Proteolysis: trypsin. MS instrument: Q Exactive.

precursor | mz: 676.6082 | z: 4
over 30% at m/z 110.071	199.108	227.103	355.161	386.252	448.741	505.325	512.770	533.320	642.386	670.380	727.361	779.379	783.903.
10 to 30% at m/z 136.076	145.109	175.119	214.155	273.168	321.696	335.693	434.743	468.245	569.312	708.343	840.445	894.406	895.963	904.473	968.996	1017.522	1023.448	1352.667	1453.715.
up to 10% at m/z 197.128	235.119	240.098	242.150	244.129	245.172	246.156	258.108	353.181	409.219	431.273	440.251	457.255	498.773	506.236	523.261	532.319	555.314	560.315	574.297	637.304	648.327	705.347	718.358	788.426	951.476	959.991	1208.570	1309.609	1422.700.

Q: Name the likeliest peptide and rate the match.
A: (itraq4)-QLFHPEQLITGK(itraq4)EDAANNYAR (prob. 99%)

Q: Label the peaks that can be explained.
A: 110.071 (immonium H), 136.076 (immonium Y), 145.109 (cleaved tag), 175.119 (y1), 199.108 (int. PE-CO), 214.155 (int. QL-CO), 227.103 (int. PE), 235.119 (int. HP), 240.098 (int. EQ-H2O), 242.150 (int. QL), 245.172 (a1), 246.156 (y2), 258.108 (int. EQ), 273.168 (b1), 335.693 (b4 2+), 355.161 (int. PEQ), 386.252 (b2), 409.219 (y3), 431.273 (int. TGK(itraq4)), 448.741 (b6 2+), 468.245 (int. PEQL), 505.325 (a3), 506.236 (y4-NH3), 512.770 (b7 2+), 523.261 (y4), 533.320 (b3), 560.315 (int. TGK(itraq4)E), 569.312 (b8 2+), 574.297 (int. GK(itraq4)ED), 637.304 (y5), 642.386 (a4), 648.327 (y10 2+), 670.380 (b4), 708.343 (y6), 718.358 (y12-H2O 2+), 727.361 (y12 2+), 779.379 (y7), 783.903 (y13 2+), 840.445 (y14 2+), 894.406 (y8), 895.963 (y15-NH3 2+), 904.473 (y15 2+), 959.991 (y16-H2O 2+), 968.996 (y16 2+), 1017.522 (y17 2+), 1023.448 (y9), 1352.667 (y11), 1453.715 (y12)

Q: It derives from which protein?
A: Tubulin alpha-1A chain (Tuba1a, P68369), residues 85 to 105; it is shared, with other genes numbering 6.

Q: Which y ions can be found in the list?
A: y1, y2, y3, y4, y5, y6, y7, y8, y9, y10, y11, y12, y13, y14, y15, y16 and y17.